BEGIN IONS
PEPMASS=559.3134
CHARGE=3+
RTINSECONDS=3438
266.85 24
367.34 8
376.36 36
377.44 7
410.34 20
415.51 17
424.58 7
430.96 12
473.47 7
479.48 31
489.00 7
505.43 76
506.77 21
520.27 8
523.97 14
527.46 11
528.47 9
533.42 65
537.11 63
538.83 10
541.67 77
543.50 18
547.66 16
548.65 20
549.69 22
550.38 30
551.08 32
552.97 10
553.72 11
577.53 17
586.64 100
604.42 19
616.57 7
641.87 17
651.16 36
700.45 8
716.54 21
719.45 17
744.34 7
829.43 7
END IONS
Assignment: AK[+229.1629]EAAEQDVEK[+229.1629] [confident]
PTMs: a TMT 6/10/11-plex tag on K2 and a TMT 6/10/11-plex tag on K11 | Precursor error: -0.6 ppm | Bonds covered: 6 of 10 | Organism: Mus musculus | Residues whose order the peaks leave open: A1-A5
Assigned peaks: b9^2 = 586.64, y2 = 505.43, b8^2 = 537.11, y1 = 376.36, b10^2 = 651.16, b7^2 = 479.48, y3 = 604.42, b9-H2O^2 = 577.53, b6^2 or y5-H2O^2 = 415.51, b10-H2O^2 = 641.87, y4 = 719.45, precursor-H2O^3 = 553.72, b5 = 700.45, y5^2 = 424.58, b6 = 829.43, y6^2 = 489.00, y1+i = 377.44

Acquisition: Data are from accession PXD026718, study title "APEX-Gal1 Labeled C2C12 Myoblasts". Organism(s): Mus musculus. Experimental condition: strain: C2C12; material: myoblast cells; treatment: APEX-galectin-1 proximity labeling; extract: streptavidin enrichment of biotinylated proteins. The proteins had been digested by trypsin. Setup: Orbitrap Fusion, CID. Fragment tolerance: 0.5 m/z.